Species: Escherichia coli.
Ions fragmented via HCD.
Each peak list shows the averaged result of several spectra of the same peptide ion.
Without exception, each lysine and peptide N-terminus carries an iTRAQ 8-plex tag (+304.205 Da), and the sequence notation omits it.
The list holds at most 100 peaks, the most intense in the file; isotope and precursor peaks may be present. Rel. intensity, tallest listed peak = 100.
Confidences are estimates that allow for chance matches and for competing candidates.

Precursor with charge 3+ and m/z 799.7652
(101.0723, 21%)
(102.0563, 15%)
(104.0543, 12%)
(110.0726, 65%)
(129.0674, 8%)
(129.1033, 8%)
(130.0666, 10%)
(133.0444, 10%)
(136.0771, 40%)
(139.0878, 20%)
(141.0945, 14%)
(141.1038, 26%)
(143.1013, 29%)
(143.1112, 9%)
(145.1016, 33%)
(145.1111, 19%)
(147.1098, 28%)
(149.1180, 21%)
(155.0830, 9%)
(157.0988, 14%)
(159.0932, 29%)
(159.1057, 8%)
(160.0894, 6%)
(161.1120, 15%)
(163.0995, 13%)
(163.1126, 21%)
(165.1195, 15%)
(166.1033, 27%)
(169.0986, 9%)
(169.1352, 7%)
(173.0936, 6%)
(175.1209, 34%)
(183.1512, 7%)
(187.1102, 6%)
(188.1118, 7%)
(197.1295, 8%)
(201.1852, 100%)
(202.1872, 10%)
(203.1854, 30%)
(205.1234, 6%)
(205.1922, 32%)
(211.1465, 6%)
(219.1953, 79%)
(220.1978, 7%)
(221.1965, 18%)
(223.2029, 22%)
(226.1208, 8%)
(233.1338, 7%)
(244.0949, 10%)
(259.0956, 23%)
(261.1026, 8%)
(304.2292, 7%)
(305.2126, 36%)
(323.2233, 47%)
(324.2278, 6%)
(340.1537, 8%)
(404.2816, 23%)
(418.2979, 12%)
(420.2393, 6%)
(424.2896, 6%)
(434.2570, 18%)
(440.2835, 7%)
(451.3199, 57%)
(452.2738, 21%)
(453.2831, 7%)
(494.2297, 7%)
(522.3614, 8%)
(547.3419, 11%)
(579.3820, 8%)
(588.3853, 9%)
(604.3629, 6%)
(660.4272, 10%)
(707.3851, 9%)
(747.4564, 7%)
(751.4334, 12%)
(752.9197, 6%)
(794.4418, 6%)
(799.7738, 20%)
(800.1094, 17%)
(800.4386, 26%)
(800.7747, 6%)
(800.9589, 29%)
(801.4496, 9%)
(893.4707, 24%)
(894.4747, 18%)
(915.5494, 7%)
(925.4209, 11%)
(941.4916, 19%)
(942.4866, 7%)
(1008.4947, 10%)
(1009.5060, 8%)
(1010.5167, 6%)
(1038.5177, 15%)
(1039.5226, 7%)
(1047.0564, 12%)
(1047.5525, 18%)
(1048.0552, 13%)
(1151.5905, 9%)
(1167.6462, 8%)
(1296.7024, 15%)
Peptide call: FTEGAFKDWGYQLAR
Match probability: 0.90
Formula: C98[13C]14H165N27[15N]2O29; Calculated mass: 2396.2738 Da; Protein: Isocitrate dehydrogenase [NADP] (icd, P08200); Protein positions: 236-250; Order taken from the database: T2-A5, F6-K7, G10-A14
Fragment assignments: 101.0723: immonium Q, 102.0563: immonium E, 136.0771: immonium Y, 159.0932: immonium W, 175.1209: y_1, 305.2126: tag ion, 424.2896: a_1, 452.2738: b_1, 453.2831: b_1 isotope, 707.3851: y_6, 752.9197: b_8(2+), 794.4418: y_10(2+), 799.7738: precursor(3+), 800.1094: precursor(3+) isotope, 800.4386: precursor(3+) 2nd isotope, 800.7747: precursor(3+) 3rd isotope, 893.4707: y_7, 894.4747: y_7 isotope, 1008.4947: y_8, 1009.5060: y_8 isotope, 1010.5167: y_8 2nd isotope